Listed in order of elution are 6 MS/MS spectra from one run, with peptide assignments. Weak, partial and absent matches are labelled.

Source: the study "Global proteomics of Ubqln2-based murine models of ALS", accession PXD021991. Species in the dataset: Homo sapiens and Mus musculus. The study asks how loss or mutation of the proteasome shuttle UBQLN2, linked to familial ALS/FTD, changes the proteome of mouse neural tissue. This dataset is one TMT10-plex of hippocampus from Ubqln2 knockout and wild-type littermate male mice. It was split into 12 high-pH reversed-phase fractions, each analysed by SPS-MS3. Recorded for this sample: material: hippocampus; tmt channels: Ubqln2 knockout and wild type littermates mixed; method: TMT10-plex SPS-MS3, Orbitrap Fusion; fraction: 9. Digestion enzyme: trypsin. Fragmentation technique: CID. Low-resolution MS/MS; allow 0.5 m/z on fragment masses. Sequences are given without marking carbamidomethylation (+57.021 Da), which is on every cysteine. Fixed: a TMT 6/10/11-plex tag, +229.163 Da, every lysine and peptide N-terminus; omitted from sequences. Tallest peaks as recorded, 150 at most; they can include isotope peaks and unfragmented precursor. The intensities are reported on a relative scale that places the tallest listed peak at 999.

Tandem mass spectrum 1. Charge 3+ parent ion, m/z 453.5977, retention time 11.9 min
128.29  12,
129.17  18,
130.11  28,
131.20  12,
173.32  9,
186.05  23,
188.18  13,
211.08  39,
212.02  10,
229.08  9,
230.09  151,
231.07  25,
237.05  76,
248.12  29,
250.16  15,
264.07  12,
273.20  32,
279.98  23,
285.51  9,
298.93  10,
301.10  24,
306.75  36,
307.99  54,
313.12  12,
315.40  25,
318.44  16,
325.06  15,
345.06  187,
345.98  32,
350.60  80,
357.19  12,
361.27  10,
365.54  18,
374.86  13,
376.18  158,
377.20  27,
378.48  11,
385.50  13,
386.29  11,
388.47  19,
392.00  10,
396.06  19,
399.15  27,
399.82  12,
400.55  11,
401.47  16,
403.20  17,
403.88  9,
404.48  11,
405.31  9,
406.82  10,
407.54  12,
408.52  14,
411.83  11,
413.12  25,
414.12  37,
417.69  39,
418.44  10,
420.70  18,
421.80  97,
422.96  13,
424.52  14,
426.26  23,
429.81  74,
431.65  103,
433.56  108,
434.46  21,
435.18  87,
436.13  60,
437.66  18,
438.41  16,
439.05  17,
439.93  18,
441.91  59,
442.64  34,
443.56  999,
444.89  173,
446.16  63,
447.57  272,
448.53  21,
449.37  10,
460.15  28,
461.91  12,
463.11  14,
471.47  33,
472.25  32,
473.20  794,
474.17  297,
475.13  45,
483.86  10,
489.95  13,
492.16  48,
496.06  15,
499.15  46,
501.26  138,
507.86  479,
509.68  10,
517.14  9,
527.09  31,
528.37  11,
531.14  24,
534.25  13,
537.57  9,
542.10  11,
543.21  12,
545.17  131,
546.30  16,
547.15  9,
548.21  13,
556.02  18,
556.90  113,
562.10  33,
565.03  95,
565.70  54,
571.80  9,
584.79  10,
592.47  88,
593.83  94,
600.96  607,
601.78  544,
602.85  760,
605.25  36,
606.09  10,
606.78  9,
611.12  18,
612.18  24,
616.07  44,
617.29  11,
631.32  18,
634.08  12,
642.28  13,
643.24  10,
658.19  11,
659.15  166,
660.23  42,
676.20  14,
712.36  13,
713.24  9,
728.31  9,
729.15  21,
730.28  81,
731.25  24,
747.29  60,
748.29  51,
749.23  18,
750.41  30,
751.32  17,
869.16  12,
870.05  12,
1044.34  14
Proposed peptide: DEANARPK (confidence 90%)
Formula: C52[13C]8H101N15[15N]2O18
Mass error: -0.5 ppm
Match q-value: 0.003
Neutral mass: 1357.771 Da
Fragment matches:
376.18 → y1
473.20 → y2
237.05 → y2++
350.60 → y4++
507.86 → y7++
345.06 → b1
545.17 → b3
659.15 → b4
730.28 → b5
492.16 → b7++
446.16 → a2
443.56 → b6++ or y6++
447.57 → precursor-H2O+++
377.20 → y1 isotope
546.30 → b3 isotope
660.23 → b4 isotope
731.25 → b5 isotope

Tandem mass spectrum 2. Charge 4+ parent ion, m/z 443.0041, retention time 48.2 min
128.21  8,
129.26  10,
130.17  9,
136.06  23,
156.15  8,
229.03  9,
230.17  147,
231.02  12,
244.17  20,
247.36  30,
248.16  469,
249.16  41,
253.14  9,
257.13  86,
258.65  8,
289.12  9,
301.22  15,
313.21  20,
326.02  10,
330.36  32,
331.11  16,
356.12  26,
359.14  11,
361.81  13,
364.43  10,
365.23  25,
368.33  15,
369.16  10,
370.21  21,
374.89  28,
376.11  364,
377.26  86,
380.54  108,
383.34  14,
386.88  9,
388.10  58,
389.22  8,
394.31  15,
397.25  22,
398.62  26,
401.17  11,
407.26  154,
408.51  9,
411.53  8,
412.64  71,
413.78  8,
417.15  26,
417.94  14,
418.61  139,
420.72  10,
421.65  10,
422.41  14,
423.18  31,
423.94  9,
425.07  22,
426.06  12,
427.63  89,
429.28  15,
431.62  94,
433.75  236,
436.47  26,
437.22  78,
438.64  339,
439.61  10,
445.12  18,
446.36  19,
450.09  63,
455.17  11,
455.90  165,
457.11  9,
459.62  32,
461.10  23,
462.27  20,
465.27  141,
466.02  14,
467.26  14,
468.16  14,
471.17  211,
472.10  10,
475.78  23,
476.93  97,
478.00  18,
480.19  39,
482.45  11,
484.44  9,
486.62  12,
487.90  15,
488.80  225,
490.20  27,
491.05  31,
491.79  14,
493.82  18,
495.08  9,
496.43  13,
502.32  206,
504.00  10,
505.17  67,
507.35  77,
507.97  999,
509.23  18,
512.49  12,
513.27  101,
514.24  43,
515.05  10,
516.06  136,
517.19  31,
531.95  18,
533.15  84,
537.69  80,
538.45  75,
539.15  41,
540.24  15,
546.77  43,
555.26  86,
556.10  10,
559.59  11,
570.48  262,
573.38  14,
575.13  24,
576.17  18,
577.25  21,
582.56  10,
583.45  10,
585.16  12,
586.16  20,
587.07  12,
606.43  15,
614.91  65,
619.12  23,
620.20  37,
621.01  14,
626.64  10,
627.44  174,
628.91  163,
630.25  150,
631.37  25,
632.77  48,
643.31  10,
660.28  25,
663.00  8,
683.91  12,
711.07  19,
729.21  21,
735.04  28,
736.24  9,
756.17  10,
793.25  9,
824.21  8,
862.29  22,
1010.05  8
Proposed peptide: unassigned
Neutral mass: 1767.987 Da

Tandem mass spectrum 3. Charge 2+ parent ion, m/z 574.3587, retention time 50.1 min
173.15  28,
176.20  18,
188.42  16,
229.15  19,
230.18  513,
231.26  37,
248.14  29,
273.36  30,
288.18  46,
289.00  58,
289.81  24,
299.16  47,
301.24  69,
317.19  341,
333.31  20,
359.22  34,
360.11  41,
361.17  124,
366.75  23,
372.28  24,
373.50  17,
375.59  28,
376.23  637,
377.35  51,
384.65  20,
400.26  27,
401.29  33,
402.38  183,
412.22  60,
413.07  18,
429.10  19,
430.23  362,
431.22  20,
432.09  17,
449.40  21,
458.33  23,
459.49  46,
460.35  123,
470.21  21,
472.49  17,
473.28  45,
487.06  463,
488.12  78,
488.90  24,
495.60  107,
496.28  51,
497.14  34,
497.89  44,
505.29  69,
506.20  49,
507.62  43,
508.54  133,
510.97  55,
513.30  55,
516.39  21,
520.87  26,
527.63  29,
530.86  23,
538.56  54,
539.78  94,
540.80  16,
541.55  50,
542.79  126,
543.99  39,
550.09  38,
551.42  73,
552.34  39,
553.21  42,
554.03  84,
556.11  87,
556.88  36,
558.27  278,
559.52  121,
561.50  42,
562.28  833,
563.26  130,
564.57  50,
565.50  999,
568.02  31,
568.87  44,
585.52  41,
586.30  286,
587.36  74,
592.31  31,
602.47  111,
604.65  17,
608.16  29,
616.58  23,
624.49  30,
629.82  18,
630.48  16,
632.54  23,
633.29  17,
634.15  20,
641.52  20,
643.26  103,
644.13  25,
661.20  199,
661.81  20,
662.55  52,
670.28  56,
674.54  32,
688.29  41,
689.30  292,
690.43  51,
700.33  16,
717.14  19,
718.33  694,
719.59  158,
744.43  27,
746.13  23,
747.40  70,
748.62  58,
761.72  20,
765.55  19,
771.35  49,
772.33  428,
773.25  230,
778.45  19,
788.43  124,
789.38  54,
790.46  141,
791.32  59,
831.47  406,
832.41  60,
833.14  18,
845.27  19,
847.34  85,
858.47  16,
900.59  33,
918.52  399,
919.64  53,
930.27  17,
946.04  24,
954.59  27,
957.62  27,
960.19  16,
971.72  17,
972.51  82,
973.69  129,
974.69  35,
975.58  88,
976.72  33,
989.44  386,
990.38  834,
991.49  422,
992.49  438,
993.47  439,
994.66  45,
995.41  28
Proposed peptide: SLGVGEK (confidence 80%)
Neutral mass: 1146.703 Da
Fragment matches:
376.23 → y1
505.29 → y2
562.28 → y3
718.33 → y5
831.47 → y6
317.19 → b1
430.23 → b2
586.30 → b4
643.26 → b5
772.33 → b6
359.22 → y1-NH3
412.22 → b2-H2O
402.38 → a2
558.27 → a4
565.50 → precursor-H2O++
377.35 → y1 isotope
413.07 → b2-H2O isotope
431.22 → b2 isotope
563.26 → y3 isotope
587.36 → b4 isotope
644.13 → b5 isotope
773.25 → b6 isotope
832.41 → y6 isotope

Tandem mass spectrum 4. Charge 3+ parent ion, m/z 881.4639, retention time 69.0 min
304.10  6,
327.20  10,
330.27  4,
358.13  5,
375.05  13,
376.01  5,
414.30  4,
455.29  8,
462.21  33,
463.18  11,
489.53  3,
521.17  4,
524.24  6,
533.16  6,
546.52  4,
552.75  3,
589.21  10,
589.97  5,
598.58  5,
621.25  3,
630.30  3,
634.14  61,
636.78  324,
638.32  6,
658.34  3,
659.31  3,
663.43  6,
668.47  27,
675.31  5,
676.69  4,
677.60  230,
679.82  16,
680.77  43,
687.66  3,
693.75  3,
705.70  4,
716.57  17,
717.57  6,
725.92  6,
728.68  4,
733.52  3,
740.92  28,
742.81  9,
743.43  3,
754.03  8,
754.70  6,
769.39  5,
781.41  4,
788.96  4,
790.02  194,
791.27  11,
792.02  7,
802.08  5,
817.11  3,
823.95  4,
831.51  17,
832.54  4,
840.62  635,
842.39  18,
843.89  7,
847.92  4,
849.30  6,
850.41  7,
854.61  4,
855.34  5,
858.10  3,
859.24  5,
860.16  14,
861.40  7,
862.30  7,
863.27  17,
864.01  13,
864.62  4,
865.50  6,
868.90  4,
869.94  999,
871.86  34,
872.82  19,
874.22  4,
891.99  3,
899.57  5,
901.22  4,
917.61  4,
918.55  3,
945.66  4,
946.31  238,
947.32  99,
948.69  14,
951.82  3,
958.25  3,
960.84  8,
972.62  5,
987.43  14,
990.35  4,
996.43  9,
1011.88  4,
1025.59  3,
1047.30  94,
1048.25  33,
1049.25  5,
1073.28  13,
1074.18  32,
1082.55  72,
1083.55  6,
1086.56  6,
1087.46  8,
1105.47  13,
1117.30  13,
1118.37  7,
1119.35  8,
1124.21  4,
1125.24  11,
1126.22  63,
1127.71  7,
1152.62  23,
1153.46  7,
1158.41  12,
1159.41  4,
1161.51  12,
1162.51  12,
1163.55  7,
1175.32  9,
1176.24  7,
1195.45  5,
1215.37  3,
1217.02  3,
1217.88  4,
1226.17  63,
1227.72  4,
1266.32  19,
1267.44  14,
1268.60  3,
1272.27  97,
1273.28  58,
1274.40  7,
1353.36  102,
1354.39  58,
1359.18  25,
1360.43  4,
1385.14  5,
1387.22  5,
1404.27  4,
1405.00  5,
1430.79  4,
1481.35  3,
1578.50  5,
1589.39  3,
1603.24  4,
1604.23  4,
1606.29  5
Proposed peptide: unknown
Neutral mass: 2641.370 Da

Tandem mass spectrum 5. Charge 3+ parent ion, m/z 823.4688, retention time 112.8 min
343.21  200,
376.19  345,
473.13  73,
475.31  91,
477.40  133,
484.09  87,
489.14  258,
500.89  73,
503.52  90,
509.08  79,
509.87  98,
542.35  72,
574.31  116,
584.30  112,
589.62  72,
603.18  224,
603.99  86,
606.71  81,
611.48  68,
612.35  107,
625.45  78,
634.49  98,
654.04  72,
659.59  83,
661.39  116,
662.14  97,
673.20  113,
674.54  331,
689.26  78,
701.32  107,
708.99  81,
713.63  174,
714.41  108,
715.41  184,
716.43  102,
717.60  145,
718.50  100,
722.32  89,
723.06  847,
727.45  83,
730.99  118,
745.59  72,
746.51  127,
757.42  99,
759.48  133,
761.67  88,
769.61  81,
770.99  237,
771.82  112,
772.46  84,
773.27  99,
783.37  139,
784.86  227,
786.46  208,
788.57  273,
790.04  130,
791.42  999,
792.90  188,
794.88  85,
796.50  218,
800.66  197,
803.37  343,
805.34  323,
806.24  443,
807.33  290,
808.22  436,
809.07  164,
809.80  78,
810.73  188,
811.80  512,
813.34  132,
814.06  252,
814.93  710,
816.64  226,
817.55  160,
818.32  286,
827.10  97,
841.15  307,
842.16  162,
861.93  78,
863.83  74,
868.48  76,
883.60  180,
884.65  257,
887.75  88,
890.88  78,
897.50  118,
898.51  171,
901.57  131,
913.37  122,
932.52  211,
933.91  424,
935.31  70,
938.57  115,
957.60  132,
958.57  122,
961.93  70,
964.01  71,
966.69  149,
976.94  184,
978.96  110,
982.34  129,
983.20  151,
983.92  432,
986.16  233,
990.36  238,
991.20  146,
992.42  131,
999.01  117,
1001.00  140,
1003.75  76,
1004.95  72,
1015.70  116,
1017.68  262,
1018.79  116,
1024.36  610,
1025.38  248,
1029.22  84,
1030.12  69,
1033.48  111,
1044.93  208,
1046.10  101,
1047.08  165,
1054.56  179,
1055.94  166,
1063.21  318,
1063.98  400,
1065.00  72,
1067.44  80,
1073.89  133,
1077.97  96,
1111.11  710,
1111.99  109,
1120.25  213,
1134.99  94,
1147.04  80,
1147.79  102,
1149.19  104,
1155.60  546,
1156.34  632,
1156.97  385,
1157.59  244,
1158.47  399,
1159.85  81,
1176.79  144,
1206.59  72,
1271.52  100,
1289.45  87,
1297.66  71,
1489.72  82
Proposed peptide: none found
Neutral mass: 2467.385 Da

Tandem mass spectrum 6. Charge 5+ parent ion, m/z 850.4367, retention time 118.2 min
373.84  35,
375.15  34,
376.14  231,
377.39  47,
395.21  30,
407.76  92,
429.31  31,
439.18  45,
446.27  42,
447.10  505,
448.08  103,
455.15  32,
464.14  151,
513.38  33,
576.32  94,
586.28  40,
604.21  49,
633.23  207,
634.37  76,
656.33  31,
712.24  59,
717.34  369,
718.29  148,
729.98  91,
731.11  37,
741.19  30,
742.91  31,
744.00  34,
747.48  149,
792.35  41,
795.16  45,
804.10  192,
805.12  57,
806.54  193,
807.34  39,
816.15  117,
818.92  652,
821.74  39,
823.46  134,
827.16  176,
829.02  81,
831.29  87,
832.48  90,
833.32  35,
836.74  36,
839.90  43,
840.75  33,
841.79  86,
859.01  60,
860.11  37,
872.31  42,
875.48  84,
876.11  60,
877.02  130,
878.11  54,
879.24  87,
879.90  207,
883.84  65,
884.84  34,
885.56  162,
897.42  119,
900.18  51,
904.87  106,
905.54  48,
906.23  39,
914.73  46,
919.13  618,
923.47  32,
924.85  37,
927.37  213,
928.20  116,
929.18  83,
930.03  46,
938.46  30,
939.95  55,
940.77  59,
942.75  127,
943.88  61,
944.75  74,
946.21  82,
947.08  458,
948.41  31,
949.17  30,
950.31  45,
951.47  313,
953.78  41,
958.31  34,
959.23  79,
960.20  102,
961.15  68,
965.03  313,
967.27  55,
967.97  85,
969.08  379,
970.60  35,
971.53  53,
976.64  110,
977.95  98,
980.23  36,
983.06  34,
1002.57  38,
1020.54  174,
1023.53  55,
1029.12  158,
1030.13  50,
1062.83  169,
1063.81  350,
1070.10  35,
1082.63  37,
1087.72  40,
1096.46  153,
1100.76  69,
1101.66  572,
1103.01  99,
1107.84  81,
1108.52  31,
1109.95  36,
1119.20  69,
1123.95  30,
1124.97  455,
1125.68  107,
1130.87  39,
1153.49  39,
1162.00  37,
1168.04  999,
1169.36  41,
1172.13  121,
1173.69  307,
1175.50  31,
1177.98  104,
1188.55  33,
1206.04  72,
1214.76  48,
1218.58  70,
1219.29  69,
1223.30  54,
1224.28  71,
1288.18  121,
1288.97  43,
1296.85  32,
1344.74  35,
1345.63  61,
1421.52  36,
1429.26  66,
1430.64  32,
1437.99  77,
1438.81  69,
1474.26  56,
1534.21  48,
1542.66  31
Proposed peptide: DASTIPIPETKPEDVKDECNMENAENGEAK (confidence 98%)
Formula: C168[13C]16H299N41[15N]4O64S2
Mass error: +2.0 ppm
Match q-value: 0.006
Neutral mass: 4247.147 Da
Fragment matches:
376.14 → y1
447.10 → y2
576.32 → y3
633.23 → y4
747.48 → y5
947.08 → y7
879.90 → y19+++
1107.84 → y23+++
1177.98 → y25+++
604.21 → b4
717.34 → b5
407.76 → b6++
927.37 → b7
1153.49 → b9
806.54 → b11++
1124.97 → b24+++
1168.04 → b25+++
448.08 → y2 isotope
634.37 → y4 isotope
718.29 → b5 isotope
928.20 → b7 isotope